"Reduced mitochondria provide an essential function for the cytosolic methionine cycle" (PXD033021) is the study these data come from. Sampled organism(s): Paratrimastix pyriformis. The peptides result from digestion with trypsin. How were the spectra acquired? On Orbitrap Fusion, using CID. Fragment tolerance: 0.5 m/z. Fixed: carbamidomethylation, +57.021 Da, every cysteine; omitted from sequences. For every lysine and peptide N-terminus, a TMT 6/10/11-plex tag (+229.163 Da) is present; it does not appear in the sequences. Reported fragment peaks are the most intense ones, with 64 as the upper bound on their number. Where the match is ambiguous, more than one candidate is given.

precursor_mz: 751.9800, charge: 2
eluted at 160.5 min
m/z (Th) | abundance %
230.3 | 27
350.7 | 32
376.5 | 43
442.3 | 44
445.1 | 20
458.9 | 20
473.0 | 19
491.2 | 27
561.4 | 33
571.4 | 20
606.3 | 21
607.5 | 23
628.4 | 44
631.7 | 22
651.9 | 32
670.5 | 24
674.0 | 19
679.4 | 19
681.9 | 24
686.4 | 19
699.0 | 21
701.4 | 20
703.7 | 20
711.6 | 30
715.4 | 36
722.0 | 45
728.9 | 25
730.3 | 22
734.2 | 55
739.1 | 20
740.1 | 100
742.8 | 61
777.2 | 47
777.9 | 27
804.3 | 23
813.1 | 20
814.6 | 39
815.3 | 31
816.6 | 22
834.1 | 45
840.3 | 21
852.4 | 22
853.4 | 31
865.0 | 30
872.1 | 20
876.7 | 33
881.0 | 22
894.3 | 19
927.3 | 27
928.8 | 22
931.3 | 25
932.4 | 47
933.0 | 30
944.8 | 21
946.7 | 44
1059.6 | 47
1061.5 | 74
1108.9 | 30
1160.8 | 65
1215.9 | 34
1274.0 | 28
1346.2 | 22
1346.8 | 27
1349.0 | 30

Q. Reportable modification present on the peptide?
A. The answer is no.

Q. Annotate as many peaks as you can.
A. 442.3 is b(2); 571.4 is b(3); 670.5 is y(6); 734.2 is b(4); 742.8 is p-H2O²⁺; 932.4 is y(8); 946.7 is b(6); 1059.6 is b(7); 1061.5 is y(9); 1160.8 is y(10); 1215.9 is b(9)

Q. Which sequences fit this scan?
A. LVEYVLLVGLR
Confidence in the match: 0.99

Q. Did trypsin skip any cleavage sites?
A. Missed cleavages: none.

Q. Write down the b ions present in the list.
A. b2, b3, b4, b6, b7 and b9.